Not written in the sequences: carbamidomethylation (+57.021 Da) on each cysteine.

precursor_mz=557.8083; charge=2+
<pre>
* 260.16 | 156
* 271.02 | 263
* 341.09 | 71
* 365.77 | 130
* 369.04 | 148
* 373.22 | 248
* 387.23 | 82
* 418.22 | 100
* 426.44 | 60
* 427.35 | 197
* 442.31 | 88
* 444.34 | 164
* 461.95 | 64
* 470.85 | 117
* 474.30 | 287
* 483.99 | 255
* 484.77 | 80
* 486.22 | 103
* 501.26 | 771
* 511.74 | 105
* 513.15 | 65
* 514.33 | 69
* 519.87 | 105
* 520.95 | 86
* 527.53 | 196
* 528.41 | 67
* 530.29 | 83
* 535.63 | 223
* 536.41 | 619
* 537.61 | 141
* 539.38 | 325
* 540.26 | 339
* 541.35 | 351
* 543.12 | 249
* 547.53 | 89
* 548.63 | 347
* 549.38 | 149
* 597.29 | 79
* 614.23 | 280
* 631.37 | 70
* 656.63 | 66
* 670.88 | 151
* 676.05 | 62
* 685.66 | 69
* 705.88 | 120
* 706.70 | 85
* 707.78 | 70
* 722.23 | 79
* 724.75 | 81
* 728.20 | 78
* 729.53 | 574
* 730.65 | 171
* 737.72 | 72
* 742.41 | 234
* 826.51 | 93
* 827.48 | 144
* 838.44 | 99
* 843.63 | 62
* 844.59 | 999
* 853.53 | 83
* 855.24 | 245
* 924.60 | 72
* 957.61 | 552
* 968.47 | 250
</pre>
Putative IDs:
- (+43.01)-NIDDLGALLK	0.80
Identified fragments: 260.16 is y2, 271.02 is b2, 369.04 is b3-17, 373.22 is y3, 444.34 is y4, 483.99 is b4-17, 501.26 is y5, 548.63 is parent-18^2, 614.23 is b5 or y6, 729.53 is y7, 730.65 is y7 isotope, 742.41 is b7, 827.48 is y8-17 or a8, 838.44 is b8-17, 844.59 is y8, 855.24 is b8, 957.61 is y9, 968.47 is b9

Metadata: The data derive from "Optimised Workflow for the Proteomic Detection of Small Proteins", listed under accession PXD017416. Organism: Bacillus subtilis subsp. subtilis str. 168. Sample conditions: strain: 168 trp+; material: cells; extract: Lys-C digest; method: LTQ Orbitrap Elite, CID. The data were collected using CID fragmentation. Expect fragment mass errors of up to 0.5 m/z.